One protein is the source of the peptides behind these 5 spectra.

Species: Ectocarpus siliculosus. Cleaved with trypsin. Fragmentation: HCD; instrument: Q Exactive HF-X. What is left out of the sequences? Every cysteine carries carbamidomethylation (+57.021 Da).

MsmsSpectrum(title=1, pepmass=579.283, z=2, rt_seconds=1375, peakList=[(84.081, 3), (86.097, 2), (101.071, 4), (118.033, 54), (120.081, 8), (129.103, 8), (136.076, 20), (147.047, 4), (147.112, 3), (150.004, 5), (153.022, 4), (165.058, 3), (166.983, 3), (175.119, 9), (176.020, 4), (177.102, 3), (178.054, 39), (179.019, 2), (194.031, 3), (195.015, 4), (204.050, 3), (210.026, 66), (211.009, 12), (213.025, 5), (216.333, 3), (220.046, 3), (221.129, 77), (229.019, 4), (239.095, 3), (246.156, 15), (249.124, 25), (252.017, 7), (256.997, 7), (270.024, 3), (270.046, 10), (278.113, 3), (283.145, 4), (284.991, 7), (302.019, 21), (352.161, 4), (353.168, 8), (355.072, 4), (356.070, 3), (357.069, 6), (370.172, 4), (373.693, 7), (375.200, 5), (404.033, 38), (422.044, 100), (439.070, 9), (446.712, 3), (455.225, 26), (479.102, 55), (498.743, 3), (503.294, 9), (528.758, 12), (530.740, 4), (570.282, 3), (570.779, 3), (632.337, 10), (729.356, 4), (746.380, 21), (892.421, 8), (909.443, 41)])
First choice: TFYNEKEAR (0.99)
Annotation: a2 = 221.129, y7 = 909.443, y7²⁺ = 455.225, b2 = 249.124, y6 = 746.380, Y immonium = 136.076, y2 = 246.156, y8²⁺ = 528.758, y5 = 632.337, y1 = 175.119, y4 = 503.294, y7-NH3 = 892.421, F immonium = 120.081, y6²⁺ = 373.693, y3 = 375.200, y6-NH3 = 729.356, K-NH3 immonium = 84.081, y7-NH3²⁺ = 446.712, prec-H2O²⁺ 13C = 570.779, prec-H2O²⁺ = 570.282

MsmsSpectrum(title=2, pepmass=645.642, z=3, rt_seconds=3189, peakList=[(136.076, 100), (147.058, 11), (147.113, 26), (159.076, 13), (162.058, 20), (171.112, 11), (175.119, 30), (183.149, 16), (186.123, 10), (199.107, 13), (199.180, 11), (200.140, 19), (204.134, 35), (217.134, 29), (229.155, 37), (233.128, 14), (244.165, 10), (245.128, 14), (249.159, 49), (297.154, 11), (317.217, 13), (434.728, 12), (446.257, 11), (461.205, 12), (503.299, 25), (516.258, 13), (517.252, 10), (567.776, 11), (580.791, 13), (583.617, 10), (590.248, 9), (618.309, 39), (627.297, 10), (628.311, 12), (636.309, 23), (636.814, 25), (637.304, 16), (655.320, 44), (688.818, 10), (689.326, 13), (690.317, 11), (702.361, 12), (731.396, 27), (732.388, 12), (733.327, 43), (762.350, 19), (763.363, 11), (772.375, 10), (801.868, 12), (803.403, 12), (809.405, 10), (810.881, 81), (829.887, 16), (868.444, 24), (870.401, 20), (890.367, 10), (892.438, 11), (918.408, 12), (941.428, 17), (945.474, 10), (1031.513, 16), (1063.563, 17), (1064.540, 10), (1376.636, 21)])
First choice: DAKPFSEEYHLGDELGK (0.99)
Annotation: Y immonium = 136.076, y14²⁺ = 810.881, y6 = 618.309, y2 = 204.134, internal PF-CO = 217.134, y7 = 731.396, y1 = 147.113, y11-H2O²⁺ 13C = 636.814, y8 = 868.444, y11-H2O²⁺ = 636.309, y12 = 1376.636, y13²⁺ = 762.350, internal AK = 200.140, y9 = 1031.513, internal PF = 245.128, y9²⁺ = 516.258, a2 = 159.076, y3 = 317.217, y10²⁺ = 580.791, y12²⁺ 13C = 689.326, y14-H2O²⁺ = 801.868, internal PFSE = 461.205, b6-H2O = 628.311, y8²⁺ = 434.728, y4 = 446.257, b3-H2O = 297.154, internal LG = 171.112, y12²⁺ = 688.818, y15³⁺ = 583.617, y2-H2O = 186.123, internal PFSEE = 590.248

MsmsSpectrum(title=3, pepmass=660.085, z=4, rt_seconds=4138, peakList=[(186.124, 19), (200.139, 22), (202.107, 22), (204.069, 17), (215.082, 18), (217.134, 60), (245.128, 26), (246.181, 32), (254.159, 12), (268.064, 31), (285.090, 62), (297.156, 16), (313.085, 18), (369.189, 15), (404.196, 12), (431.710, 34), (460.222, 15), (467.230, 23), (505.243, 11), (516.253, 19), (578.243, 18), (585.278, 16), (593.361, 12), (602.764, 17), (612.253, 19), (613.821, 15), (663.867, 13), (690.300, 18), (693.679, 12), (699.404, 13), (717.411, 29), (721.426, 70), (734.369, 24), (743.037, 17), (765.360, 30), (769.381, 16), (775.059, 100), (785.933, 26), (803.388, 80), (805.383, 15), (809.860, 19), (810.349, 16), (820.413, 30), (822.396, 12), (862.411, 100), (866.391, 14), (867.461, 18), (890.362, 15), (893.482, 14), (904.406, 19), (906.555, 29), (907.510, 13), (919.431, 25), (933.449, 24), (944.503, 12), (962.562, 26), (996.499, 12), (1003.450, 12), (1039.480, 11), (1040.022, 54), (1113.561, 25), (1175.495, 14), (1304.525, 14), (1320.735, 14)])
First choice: DAKPFSEEYHLGDELGKGAFSIVK (0.99)
Annotation: y21³⁺ = 775.059, y7 = 721.426, y19²⁺ = 1040.022, y2 = 246.181, y14²⁺ = 717.411, y9 = 906.555, y15²⁺ = 785.933, y20²⁺ = 1113.561, b14²⁺ = 809.860, b8 = 904.406, y16²⁺ = 867.461, b10²⁺ = 602.764, b3-H2O = 297.156, y13 = 1320.735, b15²⁺ = 866.391, y18²⁺ = 996.499, y5 = 593.361, y19³⁺ = 693.679

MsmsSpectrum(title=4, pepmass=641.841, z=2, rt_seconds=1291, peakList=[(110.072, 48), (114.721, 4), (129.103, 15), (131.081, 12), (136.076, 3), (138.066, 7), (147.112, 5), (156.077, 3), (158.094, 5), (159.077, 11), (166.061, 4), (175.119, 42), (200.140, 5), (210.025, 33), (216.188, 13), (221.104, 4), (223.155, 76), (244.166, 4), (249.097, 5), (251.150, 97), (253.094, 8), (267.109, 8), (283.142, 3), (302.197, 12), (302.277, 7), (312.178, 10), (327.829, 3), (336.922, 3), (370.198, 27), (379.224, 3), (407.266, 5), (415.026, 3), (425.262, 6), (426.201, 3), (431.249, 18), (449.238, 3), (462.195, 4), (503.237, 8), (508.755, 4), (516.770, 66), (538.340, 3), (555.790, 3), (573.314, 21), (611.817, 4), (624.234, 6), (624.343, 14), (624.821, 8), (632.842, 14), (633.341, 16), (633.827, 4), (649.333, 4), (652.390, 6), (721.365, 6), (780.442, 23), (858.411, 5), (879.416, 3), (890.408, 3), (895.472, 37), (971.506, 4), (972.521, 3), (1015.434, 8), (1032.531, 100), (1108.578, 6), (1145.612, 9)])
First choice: HLHDQNIIHR (0.99)
Annotation: y8 = 1032.531, b2 = 251.150, a2 = 223.155, y8²⁺ = 516.770, H immonium = 110.072, y1 = 175.119, y7 = 895.472, b3-H2O = 370.198, y6 = 780.442, y9²⁺ = 573.314, prec-H2O²⁺ 13C = 633.341, prec-H2O²⁺ = 632.842, y2 = 312.178, y9 = 1145.612, b4 = 503.237, internal HD = 253.094, b9 = 1108.578, y5 = 652.390, y3 = 425.262, b7 = 858.411, y1-NH3 = 158.094, b8 = 971.506, y4 = 538.340

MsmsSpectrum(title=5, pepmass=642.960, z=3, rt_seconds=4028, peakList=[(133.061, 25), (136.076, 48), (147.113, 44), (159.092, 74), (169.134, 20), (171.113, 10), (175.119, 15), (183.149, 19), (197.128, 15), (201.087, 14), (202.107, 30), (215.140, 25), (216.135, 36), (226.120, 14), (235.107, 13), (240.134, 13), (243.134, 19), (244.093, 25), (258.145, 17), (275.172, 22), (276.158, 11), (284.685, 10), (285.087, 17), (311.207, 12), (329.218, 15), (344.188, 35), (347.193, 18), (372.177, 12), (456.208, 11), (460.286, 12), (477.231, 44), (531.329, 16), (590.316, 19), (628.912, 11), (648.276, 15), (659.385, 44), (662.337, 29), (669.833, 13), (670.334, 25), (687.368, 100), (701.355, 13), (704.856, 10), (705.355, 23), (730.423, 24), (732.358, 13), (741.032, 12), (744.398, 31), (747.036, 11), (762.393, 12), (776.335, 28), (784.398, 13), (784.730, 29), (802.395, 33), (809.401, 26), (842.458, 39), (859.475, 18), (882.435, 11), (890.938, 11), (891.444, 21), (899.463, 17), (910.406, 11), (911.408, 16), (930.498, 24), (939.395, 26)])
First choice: FSFHEQYWDPISDGAK (0.99)
Annotation: y7 = 687.368, W immonium = 159.092, Y immonium = 136.076, y1 = 147.113, y5 = 477.231, y7²⁺ = 344.188, y8 = 802.395, b6 = 776.335, b7 = 939.395, internal DGA = 244.093, y3 = 275.172, y6 = 590.316, y3-NH3 = 258.145, a7 = 911.408, b5 = 648.276, b2 = 235.107
Looks chimeric with: SKLEEAKEEIAGDLDKFSEVAEK (4+, m/z 642.08): b2 = 216.135, y2 = 276.158, b3 = 329.218, y3 = 347.193, y6 = 662.337, y7 = 809.401

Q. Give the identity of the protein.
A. N/a (CDPK:5, D8LE50).

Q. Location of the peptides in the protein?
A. DAKPFSEEYHLGDELGK (10-26), DAKPFSEEYHLGDELGKGAFSIVK (10-33), TFYNEKEAR (110-118), HLHDQNIIHR (130-139), FSFHEQYWDPISDGAK (235-250).

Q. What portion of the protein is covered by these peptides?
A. A total of 59 of 641 residues (9%).